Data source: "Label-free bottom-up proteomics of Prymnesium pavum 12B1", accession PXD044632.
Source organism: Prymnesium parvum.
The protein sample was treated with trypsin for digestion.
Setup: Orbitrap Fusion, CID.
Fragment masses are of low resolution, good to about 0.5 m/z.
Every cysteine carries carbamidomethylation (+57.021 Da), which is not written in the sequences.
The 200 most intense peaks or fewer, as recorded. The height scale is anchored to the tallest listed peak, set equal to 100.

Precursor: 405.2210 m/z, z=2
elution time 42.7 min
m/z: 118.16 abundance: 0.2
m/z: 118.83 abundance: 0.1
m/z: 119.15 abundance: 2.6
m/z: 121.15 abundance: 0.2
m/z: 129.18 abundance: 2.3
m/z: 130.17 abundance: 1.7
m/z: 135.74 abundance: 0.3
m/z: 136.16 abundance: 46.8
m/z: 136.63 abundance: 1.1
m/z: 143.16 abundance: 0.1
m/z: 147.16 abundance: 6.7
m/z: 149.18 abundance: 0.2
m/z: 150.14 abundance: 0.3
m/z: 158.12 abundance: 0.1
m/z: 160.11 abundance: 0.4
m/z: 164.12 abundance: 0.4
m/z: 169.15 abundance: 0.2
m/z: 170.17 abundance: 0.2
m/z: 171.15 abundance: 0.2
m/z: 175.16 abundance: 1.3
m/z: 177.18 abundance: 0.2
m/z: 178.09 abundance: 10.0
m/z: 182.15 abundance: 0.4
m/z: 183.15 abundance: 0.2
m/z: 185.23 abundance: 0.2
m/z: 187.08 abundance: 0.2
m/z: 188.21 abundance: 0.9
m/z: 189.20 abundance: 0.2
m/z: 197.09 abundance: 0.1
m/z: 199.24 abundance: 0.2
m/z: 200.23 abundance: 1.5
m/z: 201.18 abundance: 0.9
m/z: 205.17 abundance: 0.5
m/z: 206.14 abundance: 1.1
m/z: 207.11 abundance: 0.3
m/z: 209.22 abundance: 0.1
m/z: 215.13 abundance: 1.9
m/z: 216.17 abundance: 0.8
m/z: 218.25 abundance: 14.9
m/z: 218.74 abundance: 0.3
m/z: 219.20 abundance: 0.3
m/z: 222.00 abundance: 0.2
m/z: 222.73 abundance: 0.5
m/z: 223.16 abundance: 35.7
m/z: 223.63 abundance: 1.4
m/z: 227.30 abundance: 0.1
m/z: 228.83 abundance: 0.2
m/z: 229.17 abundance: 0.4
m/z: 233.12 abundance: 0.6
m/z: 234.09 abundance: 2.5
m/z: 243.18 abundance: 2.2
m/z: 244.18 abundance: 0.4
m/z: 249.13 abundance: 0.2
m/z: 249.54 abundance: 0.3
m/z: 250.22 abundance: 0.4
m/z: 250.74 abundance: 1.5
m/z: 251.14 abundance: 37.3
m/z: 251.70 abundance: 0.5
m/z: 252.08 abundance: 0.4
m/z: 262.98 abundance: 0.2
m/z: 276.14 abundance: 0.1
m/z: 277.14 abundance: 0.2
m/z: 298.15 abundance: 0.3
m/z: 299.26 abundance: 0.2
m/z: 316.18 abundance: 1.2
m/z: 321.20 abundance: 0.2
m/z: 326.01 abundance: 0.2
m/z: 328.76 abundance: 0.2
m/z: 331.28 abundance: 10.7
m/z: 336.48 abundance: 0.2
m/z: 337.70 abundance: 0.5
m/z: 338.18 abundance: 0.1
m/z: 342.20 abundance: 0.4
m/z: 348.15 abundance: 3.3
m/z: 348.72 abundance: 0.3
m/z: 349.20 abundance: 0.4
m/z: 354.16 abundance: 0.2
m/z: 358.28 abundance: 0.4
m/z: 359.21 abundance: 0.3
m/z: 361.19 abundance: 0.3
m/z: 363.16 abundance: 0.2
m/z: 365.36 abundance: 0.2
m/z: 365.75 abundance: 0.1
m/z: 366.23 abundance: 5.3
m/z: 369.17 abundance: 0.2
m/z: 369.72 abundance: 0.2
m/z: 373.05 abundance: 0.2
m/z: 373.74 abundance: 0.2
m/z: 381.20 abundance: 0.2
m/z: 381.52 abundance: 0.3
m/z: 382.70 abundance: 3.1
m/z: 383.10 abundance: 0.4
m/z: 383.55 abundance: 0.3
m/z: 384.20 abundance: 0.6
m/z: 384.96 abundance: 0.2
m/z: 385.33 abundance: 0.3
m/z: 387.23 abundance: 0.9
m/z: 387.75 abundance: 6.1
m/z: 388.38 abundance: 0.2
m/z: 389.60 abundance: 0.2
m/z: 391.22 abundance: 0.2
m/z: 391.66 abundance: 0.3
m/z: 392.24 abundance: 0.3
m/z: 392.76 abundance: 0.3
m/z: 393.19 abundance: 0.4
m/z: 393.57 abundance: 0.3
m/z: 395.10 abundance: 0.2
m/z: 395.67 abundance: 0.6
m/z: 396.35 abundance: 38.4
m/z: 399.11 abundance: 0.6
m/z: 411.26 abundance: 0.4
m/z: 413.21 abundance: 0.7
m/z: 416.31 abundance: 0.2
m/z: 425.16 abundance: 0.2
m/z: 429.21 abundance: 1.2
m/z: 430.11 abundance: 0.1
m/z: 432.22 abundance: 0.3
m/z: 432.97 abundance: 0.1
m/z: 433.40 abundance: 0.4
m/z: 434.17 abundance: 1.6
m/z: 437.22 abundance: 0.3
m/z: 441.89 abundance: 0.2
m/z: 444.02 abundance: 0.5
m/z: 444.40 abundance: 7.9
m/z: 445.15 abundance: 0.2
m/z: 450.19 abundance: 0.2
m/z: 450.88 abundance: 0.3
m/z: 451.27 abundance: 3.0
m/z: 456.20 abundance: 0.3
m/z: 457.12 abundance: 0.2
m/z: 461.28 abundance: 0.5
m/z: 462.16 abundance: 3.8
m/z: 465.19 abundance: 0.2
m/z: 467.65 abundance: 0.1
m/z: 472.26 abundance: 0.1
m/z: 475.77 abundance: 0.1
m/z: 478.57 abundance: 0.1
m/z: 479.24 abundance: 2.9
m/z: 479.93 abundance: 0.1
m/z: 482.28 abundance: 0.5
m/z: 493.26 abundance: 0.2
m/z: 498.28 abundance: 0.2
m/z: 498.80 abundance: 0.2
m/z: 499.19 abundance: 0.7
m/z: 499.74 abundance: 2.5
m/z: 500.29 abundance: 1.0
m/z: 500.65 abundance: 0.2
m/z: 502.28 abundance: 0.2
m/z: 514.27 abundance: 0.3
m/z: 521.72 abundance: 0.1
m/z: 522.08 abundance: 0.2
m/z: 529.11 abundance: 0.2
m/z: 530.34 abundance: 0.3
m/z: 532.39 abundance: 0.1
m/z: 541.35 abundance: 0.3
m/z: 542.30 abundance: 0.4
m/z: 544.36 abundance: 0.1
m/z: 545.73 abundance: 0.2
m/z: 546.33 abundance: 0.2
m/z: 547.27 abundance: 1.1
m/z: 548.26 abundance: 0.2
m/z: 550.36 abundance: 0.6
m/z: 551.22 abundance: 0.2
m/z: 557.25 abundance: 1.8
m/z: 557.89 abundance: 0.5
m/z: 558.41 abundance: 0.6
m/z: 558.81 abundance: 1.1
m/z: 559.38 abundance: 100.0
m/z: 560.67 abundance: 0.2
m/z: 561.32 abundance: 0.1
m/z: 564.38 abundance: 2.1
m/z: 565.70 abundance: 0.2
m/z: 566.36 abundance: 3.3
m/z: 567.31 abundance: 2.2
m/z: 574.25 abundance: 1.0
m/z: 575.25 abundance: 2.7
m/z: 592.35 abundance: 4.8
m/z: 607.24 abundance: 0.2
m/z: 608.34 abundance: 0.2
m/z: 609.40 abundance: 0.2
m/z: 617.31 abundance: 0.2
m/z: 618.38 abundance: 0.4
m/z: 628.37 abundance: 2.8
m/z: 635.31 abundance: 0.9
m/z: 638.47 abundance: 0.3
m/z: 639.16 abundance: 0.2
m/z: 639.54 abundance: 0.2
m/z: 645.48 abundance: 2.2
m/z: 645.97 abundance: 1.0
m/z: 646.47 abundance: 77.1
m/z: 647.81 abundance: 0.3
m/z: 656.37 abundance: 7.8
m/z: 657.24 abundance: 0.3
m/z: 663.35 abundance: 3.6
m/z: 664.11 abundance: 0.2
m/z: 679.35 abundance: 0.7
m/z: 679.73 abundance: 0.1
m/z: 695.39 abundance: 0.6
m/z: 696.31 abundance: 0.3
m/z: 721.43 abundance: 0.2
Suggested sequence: YSDLLAK [firm]
Modifications: none
Mass error: -6.9 ppm
Backbone bonds with an ion: 6 of 6
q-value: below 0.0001
Protein match: DUF6815 domain-containing protein (AB1Y20_002247, A0AB34J8L2)
Residues: 373-379
Protein's organism: Prymnesium parvum
Neutral mass: 808.427 Da
Order not fixed by the main ion series: none
Marked peaks: 129.18 [y1-H2O] | 147.16 [y1] | 218.25 [y2] | 223.16 [a2] | 234.09 [b2-NH3] | 251.14 [b2] | 331.28 [y3] | 348.15 [b3-H2O] | 366.23 [b3] | 396.35 [precursor-H2O 2+] | 444.40 [y4] | 451.27 [a4] | 479.24 [b4] | 559.38 [y5] | 564.38 [a5] | 592.35 [b5] | 628.37 [y6-H2O] | 645.48 [b6-H2O] | 646.47 [y6] | 663.35 [b6]